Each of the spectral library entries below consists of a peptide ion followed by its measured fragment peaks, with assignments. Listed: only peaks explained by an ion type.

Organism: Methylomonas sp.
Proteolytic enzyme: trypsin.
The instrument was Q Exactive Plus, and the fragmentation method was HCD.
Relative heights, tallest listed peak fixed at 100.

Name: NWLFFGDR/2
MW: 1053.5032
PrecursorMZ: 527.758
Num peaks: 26
112.09 6 R-NH3 immonium
120.08 38 F immonium
158.09 10 y1-NH3
159.09 54 W immonium
175.12 60 y1
233.16 13 internal LF-CO
261.16 10 internal LF
267.15 11 internal FF-CO
273.14 98 a2
283.12 11 b2-H2O
284.10 19 b2-NH3
290.15 3 y2
295.14 5 internal FF
301.13 29 b2
320.12 4 internal FGD
330.14 15 y3-NH3
347.17 17 y3
352.17 6 internal FFG
397.19 4 b3-NH3
414.21 19 b3
477.21 18 y4-NH3
494.24 40 y4
624.28 9 y5-NH3
641.30 98 y5
737.37 4 y6-NH3
754.39 100 y6
Estimated confidence: firm, 99%

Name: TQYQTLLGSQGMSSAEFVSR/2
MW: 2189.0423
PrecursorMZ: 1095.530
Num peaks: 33
101.07 10 Q immonium
136.08 13 Y immonium
175.12 22 y1
212.10 10 b2-H2O
215.14 7 internal TL
230.11 66 b2
262.15 17 y2
284.20 10 internal LLG
292.13 17 internal QY
361.22 7 y3
375.17 17 b3-H2O
393.18 26 b3
508.29 15 y4
521.24 7 b4
604.27 9 b5-H2O
605.26 8 b5-NH3
622.28 7 b5
637.34 6 y5
708.37 8 y6
717.36 10 b6-H2O
735.37 7 b6
795.41 8 y7
882.43 19 y8
1013.47 7 y9
1070.49 39 y10
1181.52 6 y11-NH3
1198.57 14 y11
1285.58 27 y12
1324.58 7 y13-H2O
1342.61 100 y13
1455.69 48 y14
1568.78 20 y15
1669.82 16 y16
Estimated confidence: firm, 99%

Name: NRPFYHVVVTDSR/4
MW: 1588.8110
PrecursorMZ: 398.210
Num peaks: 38
110.07 73 H immonium
112.09 4 R-NH3 immonium
120.08 6 F immonium
136.08 13 Y immonium
158.09 10 y1-NH3
175.07 2 internal DS-CO
175.12 20 y1
203.07 1 internal DS
209.14 4 internal HV-CO
217.08 2 internal TD
230.61 2 y4-H2O++
237.13 4 internal HV
239.62 2 y4++
244.14 5 y2-H2O
245.12 9 y2-NH3
254.13 5 b2-NH3
262.15 84 y2
271.15 5 b2
301.13 2 internal YH
359.17 4 y3-H2O
360.15 2 y3-NH3
368.20 2 b3
377.18 35 y3
408.20 100 b6++
449.22 2 b7-NH3++
457.74 33 b7++
460.22 5 y4-H2O
478.23 17 y4
487.28 2 a4
507.27 8 b8++
515.27 8 b4
650.34 9 a5
658.35 3 y6-H2O
661.31 2 b5-NH3
678.34 52 b5
787.40 3 a6
815.39 20 b6
914.46 2 b7
Estimated confidence: firm, 99%

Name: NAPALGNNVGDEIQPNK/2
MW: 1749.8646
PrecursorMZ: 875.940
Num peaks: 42
129.10 13 y1-H2O
130.09 4 y1-NH3
141.10 20 internal AP-CO
147.11 9 y1
158.09 23 a2
169.10 52 internal AP
186.09 22 b2
212.10 21 internal PN
226.12 6 internal QP
240.13 4 internal APA
244.13 5 y2-NH3
261.16 16 y2
266.11 5 b3-NH3
282.18 18 internal PAL
283.14 20 b3
302.10 4 internal GDE
337.15 10 b4-NH3
339.20 6 internal IQP
340.16 4 internal QPN
340.20 8 y3-H2O
341.18 10 y3-NH3
354.18 15 b4
358.21 100 y3
385.18 4 internal GNNV
439.27 4 a5
453.25 9 internal IQPN
467.26 5 b5
468.26 15 y4-H2O
469.24 23 y4-NH3
486.27 10 y4
567.29 6 internal PALGNN
599.35 6 y5
728.39 8 y6
783.40 12 y15++
843.42 4 y7
900.44 29 y8
999.51 9 y9
1113.55 7 y10
1227.60 6 y11
1284.62 21 y12
1397.70 8 y13
1565.80 4 y15
Estimated confidence: firm, 99%

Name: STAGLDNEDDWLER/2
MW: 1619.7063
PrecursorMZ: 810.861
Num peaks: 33
143.12 24 internal GL-CO
161.09 23 a2
171.08 86 b2-H2O
171.11 10 internal GL
173.09 9 internal TA
175.12 73 y1
189.09 29 b2
201.12 17 internal LD-CO
212.10 38 internal TAG-H2O
229.12 37 internal LD
230.11 12 internal TAG
242.11 42 b3-H2O
242.15 12 internal AGL
244.09 10 internal NE
286.14 10 internal GLD
299.14 22 b4-H2O
304.16 30 y2
317.15 39 b4
357.18 17 internal AGLD
412.22 12 b5-H2O
417.25 31 y3
603.33 85 y4
718.35 49 y5
833.38 55 y6
944.41 10 y7-H2O
962.42 32 y7
1059.45 10 y8-NH3
1076.46 63 y8
1174.47 16 y9-NH3
1191.49 100 y9
1304.57 19 y10
1361.60 44 y11
1432.64 19 y12
Estimated confidence: firm, 99%